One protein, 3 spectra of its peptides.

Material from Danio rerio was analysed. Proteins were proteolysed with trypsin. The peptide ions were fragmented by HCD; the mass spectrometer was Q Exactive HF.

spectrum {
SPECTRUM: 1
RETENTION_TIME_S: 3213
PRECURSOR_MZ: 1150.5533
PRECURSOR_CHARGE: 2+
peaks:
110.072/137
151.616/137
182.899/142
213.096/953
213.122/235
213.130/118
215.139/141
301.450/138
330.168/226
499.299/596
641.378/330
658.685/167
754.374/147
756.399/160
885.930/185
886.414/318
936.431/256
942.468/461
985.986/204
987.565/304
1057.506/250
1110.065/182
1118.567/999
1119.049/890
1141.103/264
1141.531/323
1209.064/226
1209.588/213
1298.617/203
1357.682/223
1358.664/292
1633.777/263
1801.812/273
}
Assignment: ITDVTHSTM[Oxidation]QLDWDAAPGAVR
Estimated confidence: firm
Assignments: 499.299 [y5], 942.468 [y9], 641.378 [y7], 1141.531 [parent-H2O²⁺], 1801.812 [b16], 1633.777 [y15], 936.431 [y17²⁺], 1057.506 [y10], 330.168 [b3], 985.986 [y18²⁺], 885.930 [y16²⁺], 756.399 [y8], 754.374 [b7], 215.139 [b2], 110.072 [H immonium]

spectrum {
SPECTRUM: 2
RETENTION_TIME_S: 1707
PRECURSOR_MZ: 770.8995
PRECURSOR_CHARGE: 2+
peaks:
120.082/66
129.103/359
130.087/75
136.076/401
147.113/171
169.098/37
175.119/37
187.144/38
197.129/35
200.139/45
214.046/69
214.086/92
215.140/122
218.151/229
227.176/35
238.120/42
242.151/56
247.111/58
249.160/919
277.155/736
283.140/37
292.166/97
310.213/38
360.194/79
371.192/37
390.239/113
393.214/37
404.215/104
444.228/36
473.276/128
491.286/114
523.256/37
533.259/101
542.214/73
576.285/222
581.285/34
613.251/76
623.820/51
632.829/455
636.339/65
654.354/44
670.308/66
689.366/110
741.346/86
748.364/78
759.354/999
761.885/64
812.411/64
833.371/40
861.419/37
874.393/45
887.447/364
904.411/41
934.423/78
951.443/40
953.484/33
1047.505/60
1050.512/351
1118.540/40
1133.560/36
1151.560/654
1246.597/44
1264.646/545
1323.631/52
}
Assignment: YIITYKPEEGEAK
Estimated confidence: firm
Assignments: 759.354 [y7], 249.160 [a2], 277.155 [b2], 1151.560 [y10], 1264.646 [y11], 632.829 [y11²⁺], 136.076 [Y immonium], 887.447 [y8], 129.103 [y1-H2O], 1050.512 [y9], 218.151 [y2], 576.285 [y10²⁺], 147.113 [y1], 473.276 [b4-H2O], 215.140 [int(IT)], 491.286 [b4], 390.239 [b3], 689.366 [y12²⁺], 404.215 [y4], 533.259 [y5], 292.166 [int(YK)], 741.346 [y7-H2O], 613.251 [int(PEEGEA)], 130.087 [y1-NH3], 542.214 [int(PEEGE)], 636.339 [b5-H2O], 623.820 [y11-H2O²⁺], 200.139 [y2-H2O], 654.354 [b5], 187.144 [int(IT-CO)], 393.214 [int(TYK)], 1133.560 [y10-H2O], 444.228 [y8²⁺], 227.176 [int(II)], 197.129 [int(IT-H2O)]

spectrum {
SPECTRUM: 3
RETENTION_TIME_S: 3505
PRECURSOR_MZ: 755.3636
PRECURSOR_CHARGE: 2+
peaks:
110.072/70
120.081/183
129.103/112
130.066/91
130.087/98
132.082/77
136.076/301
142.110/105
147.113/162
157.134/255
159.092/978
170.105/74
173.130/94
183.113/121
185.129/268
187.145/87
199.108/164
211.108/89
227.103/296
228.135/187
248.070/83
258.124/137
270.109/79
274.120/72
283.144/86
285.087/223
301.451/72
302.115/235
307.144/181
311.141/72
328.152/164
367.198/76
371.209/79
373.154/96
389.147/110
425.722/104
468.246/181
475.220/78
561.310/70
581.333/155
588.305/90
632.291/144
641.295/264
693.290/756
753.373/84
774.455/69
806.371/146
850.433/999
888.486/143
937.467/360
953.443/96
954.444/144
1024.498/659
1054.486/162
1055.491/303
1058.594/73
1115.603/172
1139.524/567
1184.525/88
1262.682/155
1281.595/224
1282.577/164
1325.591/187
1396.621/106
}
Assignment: IAWDSSPGDITGYK
Estimated confidence: firm
Assignments: 850.433 [y8], 159.092 [W immonium], 1024.498 [y10], 1139.524 [y11], 937.467 [y9], 136.076 [Y immonium], 185.129 [b2], 157.134 [a2], 302.115 [int(WD)], 1325.591 [y12], 468.246 [y4], 147.113 [y1], 581.333 [y5], 258.124 [int(AW)], 129.103 [y1-H2O], 389.147 [int(WDS)], 425.722 [y8²⁺], 130.087 [y1-NH3], 373.154 [int(AWD)], 753.373 [y7], 270.109 [int(PGD)], 371.209 [b3], 367.198 [y3], 274.120 [int(WD-CO)]
Probably mixed in: INPETFLPSSDC[Carbamidomethyl]K (2+), giving 228.135 [b2], 307.144 [y2], 693.290 [y6], 806.371 [y7], 953.443 [y8], 1054.486 [y9]

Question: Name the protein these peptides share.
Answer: Collagen alpha-1(XII) chain (col12a1a, A0AB32TBL0).